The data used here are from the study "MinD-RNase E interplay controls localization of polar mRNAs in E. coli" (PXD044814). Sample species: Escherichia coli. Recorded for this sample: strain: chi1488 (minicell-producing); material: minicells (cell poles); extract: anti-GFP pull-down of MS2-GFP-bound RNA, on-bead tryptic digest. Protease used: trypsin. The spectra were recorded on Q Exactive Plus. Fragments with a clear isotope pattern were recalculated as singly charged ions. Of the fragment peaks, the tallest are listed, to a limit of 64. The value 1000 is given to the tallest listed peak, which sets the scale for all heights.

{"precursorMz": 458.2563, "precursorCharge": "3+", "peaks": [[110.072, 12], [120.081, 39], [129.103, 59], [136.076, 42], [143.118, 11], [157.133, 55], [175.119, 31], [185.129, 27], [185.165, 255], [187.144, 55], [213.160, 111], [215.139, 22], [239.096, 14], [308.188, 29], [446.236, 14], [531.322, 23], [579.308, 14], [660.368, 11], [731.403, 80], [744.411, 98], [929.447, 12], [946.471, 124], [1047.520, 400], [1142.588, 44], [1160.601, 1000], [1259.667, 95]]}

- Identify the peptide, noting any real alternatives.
  LVITSDEGVRAGR
Match confidence: 99%

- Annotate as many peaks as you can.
  175.12: y1
308.19: y6^2
744.41: y7
946.47: y9
1047.52: y10
1160.60: y11
1259.67: y12
213.16: b2
929.45: y9-17
1142.59: y11-18
185.17: a2
187.14: int IT-28
215.14: int IT

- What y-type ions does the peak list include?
  y1, y6, y7, y9, y10, y11 and y12.